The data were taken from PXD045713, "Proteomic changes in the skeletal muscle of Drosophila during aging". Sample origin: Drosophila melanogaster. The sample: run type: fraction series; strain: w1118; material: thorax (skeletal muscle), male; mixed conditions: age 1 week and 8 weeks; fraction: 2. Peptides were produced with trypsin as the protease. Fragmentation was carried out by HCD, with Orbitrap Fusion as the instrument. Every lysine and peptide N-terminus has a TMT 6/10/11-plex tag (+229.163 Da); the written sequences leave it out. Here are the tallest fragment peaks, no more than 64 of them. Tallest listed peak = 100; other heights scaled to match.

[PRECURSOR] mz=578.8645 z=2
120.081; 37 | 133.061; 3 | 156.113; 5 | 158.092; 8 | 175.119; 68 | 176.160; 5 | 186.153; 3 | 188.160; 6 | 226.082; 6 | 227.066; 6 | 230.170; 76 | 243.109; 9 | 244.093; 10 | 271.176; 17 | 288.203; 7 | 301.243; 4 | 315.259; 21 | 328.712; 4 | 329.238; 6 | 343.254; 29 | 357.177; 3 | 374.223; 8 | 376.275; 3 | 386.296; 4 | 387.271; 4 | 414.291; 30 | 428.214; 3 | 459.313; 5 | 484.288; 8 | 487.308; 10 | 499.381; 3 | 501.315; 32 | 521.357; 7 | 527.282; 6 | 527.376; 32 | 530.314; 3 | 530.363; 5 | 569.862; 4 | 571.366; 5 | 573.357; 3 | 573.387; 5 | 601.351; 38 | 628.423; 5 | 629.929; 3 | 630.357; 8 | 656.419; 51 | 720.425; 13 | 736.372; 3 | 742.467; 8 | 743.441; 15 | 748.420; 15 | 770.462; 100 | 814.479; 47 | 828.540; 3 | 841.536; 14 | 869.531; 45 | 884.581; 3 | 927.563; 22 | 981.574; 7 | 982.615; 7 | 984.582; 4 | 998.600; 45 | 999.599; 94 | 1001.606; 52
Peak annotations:
175.119	y1
288.203	y2
387.271	y3
501.315	y4
630.357	y5
743.441	y6
814.479	y7
343.254	b1
414.291	b2
527.376	b3
656.419	b4
770.462	b5
869.531	b6
982.615	b7
158.092	y1-NH3
271.176	y2-NH3
484.288	y4-NH3
315.259	a1
386.296	a2
499.381	a3
628.423	a4
742.467	a5
841.536	a6
569.862	prec-H2O++
226.082	internal-EN-H2O
244.093	internal-EN
357.177	internal-LEN
428.214	internal-ALEN
230.170	tag ion
Sequence: LALENVIR, probability 99%
Modifications: only the fixed ones
Calculated mass: 1155.7178 Da
Precursor error: -2.9 ppm
Matched intensity: 60%
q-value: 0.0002
From protein: Neprilysin-like 18 (Nepl18, Q9VAS2)
Position in protein: 136-143
Species: Drosophila melanogaster
Order taken from the database: none